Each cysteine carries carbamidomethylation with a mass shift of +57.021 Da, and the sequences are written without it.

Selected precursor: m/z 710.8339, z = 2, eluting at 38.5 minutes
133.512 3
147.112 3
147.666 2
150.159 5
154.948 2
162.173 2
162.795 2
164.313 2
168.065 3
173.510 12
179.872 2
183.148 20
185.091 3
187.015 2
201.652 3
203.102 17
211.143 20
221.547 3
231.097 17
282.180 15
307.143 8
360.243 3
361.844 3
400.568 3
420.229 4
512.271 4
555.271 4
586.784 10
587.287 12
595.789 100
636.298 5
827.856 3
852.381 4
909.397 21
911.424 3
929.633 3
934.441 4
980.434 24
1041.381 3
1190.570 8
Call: TEPLAGTDTDICK (confident)
Mods: only the fixed ones | Mass error: -1.3 ppm | Share of listed intensity explained: 79% | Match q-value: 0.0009 | Species: Equus caballus | Peptide ends: one end was not made by the enzyme | Order taken from the database: T1-E2, P3-L4, T7-D8, T9-D10
Assigned peaks: [(147.112, "y_1"), (183.148, "int. PL-CO"), (203.102, "a_2"), (211.143, "int. PL"), (231.097, "b_2"), (282.180, "int. PLA"), (307.143, "y_2"), (420.229, "y_3"), (512.271, "b_5"), (586.784, "y_11-H2O^2"), (587.287, "y_11-H2O^2 M+1"), (595.789, "y_11^2"), (636.298, "y_5"), (852.381, "y_7"), (909.397, "y_8"), (980.434, "y_9"), (1190.570, "y_11")]

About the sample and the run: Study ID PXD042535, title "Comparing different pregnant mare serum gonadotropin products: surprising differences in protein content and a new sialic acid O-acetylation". The sample was taken from Equus caballus. The study compares the protein composition and the site-specific N-glycosylation of four commercial pregnant mare serum gonadotropin (equine chorionic gonadotropin) products by proteomics. Each product is one run, analysed for protein identification and glycopeptides. The sample: material: pregnant mare serum gonadotropin product; product: company C. The peptides come from proteins digested with trypsin. The mass spectrometer was Q Exactive.